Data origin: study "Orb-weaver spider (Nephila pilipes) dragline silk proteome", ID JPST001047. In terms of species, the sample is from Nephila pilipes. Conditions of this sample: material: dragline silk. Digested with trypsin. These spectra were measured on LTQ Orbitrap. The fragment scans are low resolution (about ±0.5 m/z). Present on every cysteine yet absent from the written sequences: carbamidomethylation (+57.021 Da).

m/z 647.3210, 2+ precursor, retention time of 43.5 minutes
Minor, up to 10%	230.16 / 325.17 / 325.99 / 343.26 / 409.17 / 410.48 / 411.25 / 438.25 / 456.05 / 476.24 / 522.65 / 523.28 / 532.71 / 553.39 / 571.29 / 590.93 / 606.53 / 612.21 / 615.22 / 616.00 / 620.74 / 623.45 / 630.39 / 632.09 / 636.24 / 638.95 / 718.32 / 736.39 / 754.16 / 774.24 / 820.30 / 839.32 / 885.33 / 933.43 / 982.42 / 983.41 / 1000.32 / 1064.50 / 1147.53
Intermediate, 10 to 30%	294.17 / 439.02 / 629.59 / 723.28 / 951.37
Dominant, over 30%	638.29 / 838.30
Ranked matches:
#1 QTLIN[Deamidated]SINDM[Oxidation]K	99%
Molecular formula: C53H92N14O21S
Precursor error: -0.6 ppm
Cleavages seen: 8 of 10
Protein match: Major ampullate spidroin 3B variant 1 (MaSp3B1, A0A8X6QY90)
Position in protein: 65-75
Residues whose order the peaks leave open: Q1-T2, M10-K11
Ion assignments:
m/z 294.17: y2
m/z 409.17: y3
m/z 523.28: y4
m/z 636.24: y5
m/z 723.28: y6
m/z 838.30: y7
m/z 951.37: y8
m/z 476.24: y8^2
m/z 1064.50: y9
m/z 230.16: b2
m/z 343.26: b3
m/z 571.29: b5
m/z 1000.32: b9
m/z 820.30: y7-H2O
m/z 933.43: y8-H2O
m/z 325.17: b3-H2O
m/z 438.25: b4-H2O
m/z 439.02: b4-NH3
m/z 553.39: b5-H2O
m/z 982.42: b9-H2O
m/z 638.29: p-H2O^2
m/z 839.32: y7 isotope